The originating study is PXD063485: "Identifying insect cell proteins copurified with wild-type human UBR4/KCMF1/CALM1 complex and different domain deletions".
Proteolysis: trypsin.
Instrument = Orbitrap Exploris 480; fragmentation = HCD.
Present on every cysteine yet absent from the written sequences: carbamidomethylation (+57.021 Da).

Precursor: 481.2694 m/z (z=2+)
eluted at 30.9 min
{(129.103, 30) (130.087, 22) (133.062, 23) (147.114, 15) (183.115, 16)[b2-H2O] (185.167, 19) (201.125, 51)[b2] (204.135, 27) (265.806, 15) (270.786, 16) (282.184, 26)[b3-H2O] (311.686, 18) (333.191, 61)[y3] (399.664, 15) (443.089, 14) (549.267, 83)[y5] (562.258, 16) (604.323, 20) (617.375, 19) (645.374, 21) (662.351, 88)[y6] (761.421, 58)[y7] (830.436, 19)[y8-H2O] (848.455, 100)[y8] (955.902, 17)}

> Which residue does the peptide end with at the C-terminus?
R (arginine).

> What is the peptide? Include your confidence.
ISVLTDTGR
Confidence: confident
Next best: none